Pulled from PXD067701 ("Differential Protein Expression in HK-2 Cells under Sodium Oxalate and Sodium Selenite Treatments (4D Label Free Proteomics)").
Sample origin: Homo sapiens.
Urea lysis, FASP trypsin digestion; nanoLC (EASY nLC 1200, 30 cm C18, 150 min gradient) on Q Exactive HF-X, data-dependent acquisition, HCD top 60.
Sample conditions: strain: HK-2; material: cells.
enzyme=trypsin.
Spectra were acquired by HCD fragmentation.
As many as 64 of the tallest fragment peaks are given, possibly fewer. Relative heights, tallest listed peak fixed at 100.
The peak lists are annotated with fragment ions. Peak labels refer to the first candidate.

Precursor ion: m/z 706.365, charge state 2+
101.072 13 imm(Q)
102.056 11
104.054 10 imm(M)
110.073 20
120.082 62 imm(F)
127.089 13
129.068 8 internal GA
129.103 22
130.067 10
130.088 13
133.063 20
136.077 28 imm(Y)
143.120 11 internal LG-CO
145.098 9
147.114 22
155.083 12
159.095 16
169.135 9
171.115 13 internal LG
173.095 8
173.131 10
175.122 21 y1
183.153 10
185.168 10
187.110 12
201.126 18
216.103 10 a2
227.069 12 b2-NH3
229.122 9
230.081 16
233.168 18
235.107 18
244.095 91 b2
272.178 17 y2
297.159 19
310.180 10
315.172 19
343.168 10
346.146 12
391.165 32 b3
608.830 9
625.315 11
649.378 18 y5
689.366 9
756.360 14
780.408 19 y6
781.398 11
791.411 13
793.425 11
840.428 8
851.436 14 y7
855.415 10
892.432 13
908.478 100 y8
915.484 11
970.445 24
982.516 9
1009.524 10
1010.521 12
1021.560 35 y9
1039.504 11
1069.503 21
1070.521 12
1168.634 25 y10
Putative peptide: DQFLGAMYTLPR, probability 0.99
Mods: none; Monoisotopic mass: 1410.6966 Da; From protein: Lysine-specific histone demethylase 1A (KDM1A, O60341); Protein's organism: Homo sapiens; Neutral mass: 1410.715 Da; Peptide ends: one end was not made by the enzyme; Order not shown by the fragments: D1-Q2, Y8-L10